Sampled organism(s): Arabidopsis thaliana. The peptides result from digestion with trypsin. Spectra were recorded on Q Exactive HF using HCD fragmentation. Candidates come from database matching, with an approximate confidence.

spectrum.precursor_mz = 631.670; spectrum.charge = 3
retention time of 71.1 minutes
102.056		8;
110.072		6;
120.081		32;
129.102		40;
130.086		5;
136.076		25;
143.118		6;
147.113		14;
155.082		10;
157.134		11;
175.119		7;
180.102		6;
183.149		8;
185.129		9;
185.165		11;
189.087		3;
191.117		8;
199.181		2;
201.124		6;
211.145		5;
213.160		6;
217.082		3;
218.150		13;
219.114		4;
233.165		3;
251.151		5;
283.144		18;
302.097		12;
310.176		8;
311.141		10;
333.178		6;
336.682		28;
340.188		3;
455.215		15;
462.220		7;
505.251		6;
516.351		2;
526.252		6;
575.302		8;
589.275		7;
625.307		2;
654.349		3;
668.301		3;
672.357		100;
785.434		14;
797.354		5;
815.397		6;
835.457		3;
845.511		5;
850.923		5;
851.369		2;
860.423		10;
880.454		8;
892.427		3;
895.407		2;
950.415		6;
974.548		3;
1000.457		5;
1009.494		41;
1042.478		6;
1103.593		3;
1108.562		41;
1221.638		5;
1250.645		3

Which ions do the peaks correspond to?
y1 +K = 147.113 | y2 +A = 218.150 | y3 +D = 333.178 | y4 +E = 462.220 | y5 +L = 575.302 | y6 +P = 672.357 | y6 2+ = 336.682 | y7 +I = 785.434 | b2 +VL = 213.160 | b9 = 880.454 | b10 +E = 1009.494 | b10 2+ = 505.251 | b11 +V = 1108.562 | b12 +I = 1221.638 | y1-H2O = 129.102 | y1-NH3 = 130.086 | y2-NH3 = 201.124 | y6-H2O = 654.349 | a2 = 185.165 | internal IP-CO = 183.149 | internal IP = 211.145 | internal PLE = 340.188 | internal PLED = 455.215 | internal PLEDA = 526.252 | imm(E) = 102.056 | imm(H) = 110.072

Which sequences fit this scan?
1. VLTVHGSADEVIPLEDAK, probability 0.99

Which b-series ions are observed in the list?
b2, b9, b10, b11 and b12.

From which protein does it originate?
Alpha/beta-Hydrolases superfamily protein (At1g29840, F4I353), residues 251 to 268 (shared; other genes: 4).